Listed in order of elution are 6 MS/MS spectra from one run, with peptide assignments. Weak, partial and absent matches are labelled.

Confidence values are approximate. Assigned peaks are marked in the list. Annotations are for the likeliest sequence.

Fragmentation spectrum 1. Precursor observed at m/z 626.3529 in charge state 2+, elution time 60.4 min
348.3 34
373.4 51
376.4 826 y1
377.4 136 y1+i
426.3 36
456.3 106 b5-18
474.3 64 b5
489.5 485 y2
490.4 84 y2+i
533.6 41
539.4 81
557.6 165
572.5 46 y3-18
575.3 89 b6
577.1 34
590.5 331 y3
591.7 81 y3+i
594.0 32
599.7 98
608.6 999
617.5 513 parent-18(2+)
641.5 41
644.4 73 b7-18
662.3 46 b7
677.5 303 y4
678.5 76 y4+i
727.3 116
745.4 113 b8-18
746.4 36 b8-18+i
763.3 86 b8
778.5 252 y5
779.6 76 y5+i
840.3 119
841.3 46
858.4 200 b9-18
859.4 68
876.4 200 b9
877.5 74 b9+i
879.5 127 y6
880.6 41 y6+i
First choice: VSDATTSTLK[TMT6plex] - confident, 99%
Protein's organism: Mus musculus

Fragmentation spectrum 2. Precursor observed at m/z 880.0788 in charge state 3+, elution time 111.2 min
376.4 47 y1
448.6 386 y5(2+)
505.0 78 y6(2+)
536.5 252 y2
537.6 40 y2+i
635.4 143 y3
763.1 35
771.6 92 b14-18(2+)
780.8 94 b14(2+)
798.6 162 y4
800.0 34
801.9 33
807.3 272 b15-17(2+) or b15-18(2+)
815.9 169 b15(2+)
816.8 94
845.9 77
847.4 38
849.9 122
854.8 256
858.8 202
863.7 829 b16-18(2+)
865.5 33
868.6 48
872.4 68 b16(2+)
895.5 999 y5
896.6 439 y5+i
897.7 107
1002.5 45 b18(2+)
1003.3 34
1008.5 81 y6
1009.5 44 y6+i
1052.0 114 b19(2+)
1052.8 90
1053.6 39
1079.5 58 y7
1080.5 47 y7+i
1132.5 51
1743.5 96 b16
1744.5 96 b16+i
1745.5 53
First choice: TESSGGWQNHDC[Carbamidomethyl]SIALPYVC[Carbamidomethyl]K[TMT6plex] - probable, 90%
Protein's organism: Mus musculus

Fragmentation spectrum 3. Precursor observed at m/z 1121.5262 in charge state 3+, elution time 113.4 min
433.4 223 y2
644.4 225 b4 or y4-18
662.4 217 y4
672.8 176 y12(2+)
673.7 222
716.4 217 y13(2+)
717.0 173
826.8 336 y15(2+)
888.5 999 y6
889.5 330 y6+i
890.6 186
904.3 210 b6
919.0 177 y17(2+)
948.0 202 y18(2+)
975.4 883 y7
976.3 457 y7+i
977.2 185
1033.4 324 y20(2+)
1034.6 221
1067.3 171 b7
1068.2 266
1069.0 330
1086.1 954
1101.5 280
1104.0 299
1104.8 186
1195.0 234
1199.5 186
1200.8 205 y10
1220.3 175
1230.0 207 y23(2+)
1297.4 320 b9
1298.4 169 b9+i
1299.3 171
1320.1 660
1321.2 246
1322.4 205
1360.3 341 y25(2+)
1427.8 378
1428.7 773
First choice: [TMT6plex]-LGEDPYYTEN[Deamidated]GGGQGYSSGPGASPETQGK[TMT6plex] - probable, 95%
Protein's organism: Mus musculus

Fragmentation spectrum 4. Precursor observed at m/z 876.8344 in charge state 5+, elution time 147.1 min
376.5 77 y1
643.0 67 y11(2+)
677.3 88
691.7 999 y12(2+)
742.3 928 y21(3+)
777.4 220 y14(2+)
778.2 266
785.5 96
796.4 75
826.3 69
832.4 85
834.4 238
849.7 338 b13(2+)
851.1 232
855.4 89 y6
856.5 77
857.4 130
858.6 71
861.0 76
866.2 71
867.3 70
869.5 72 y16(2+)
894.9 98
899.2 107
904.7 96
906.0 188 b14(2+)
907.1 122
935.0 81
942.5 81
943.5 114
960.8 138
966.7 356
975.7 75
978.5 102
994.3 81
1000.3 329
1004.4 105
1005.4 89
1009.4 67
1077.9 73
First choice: [TMT6plex]-LEEGTYSC[Carbamidomethyl]LATNELGSAESSVNVALATPGEGGEDAVGHK[TMT6plex] with an M+2 precursor - probable, 85%
Protein's organism: Mus musculus

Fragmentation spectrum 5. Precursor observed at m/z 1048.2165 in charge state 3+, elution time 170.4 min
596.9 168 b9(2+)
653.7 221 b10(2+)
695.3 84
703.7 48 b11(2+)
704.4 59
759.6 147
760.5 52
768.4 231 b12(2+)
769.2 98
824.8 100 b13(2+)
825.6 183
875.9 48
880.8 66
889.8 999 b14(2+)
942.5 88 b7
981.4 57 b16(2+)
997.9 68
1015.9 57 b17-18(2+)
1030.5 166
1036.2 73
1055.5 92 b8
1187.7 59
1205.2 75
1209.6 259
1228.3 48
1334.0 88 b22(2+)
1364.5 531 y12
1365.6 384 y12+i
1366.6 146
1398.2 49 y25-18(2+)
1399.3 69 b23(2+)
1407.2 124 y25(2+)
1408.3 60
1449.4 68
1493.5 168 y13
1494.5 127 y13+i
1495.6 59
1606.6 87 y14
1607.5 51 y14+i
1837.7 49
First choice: [TMT6plex]-VPGSENELHLTELEPSSLYEVLMVAR with an M+1 precursor - probable, 90%
Protein's organism: Mus musculus

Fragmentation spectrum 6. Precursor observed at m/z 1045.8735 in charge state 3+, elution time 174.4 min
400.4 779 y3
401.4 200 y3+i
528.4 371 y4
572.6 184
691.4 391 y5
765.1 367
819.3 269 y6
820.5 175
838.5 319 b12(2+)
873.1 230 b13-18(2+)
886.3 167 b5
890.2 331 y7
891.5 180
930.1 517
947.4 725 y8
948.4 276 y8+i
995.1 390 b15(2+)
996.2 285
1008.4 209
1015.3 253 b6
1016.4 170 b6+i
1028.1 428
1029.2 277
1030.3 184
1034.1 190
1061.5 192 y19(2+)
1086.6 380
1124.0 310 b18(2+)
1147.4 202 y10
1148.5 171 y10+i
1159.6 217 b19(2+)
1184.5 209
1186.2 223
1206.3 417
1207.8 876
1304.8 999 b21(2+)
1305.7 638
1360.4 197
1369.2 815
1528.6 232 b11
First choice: [TMT6plex]-QTIQWENN[Deamidated]GQVFSLLSLGAQYQPQR - likely, 70% or [TMT6plex]-QTIQWEN[Deamidated]NGQVFSLLSLGAQYQPQR - unlikely, 10%
The fragments leave the site open.

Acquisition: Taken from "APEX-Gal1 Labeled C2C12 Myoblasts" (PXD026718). Sample species: Mus musculus. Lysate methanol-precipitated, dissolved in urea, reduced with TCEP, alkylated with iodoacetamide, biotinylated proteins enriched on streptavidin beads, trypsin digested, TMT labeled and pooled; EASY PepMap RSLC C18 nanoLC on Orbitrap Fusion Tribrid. Sample details: strain: C2C12; material: myoblast cells; treatment: APEX-galectin-1 proximity labeling; extract: streptavidin enrichment of biotinylated proteins. The proteins had been digested by trypsin. For these measurements the instrument was Orbitrap Fusion and fragmentation was done by CID. Fragment tolerance: 0.5 m/z.